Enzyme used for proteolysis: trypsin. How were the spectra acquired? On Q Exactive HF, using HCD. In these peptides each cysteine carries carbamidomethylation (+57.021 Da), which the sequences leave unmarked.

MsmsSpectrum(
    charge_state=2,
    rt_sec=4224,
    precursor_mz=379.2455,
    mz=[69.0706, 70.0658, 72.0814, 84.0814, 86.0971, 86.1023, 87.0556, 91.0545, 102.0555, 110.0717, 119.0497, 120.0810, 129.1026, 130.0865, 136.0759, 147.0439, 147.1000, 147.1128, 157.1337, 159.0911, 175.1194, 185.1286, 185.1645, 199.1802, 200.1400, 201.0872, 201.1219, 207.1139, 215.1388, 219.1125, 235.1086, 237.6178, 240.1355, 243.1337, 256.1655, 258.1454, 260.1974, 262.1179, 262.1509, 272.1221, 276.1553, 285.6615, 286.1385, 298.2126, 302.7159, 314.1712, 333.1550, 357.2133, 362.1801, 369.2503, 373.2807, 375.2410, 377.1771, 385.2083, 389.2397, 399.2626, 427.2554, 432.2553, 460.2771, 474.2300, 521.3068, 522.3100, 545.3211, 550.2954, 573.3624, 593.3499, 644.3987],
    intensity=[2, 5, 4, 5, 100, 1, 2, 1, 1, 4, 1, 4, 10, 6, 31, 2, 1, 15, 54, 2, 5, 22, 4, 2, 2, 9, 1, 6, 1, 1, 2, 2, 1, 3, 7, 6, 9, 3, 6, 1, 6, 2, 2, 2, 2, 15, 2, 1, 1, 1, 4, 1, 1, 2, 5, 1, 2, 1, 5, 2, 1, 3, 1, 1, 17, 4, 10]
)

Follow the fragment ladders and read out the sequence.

The precursor ion (m/z 379.2455, charge 2+) has a neutral mass of 756.476 Da.

For the y series, read from the C-terminus and start from water plus a proton (19.018):
y1 147.1128: +128.0950 = K
y2 276.1553: +129.0425 = E
y3 389.2397: +113.0844 = L/I
y4 460.2771: +71.0374 = A
y5 573.3624: +113.0853 = L/I
y6 644.3987: +71.0363 = A
Interval from the last y ion to the full peptide (MH+): 113.09 = L/I

b series, N-terminal end first, starting from the mass of a proton (1.007):
b2 185.1286: +184.1213 = maybe A + L/I; order not shown
b3 298.2126: +113.0840 = L/I
b4 369.2503: +71.0377 = A
Remainder from the last b ion to MH+ minus water: 370.22 = an open gap

Peptide matched to the spectrum: IALALEK, computed mass 756.475 Da. Caveat: nothing in these steps tells L from I.

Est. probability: 98%
Labelled peaks:
- y1, 147.1128
- y2, 276.1553
- y3, 389.2397
- y4, 460.2771
- y5, 573.3624
- y6, 644.3987
- b2, 185.1286
- b3, 298.2126
- b4, 369.2503
- y1-18, 129.1026
- y1-17, 130.0865
- y2-18, 258.1454
- a2, 157.1337
- int(LE-28), 215.1388
- int(LE), 243.1337
- int(ALA), 256.1655
- int(ALE), 314.1712
- int(LALE), 427.2554
- imm K-17, 84.0814
- imm L/I, 86.0971
- imm E, 102.0555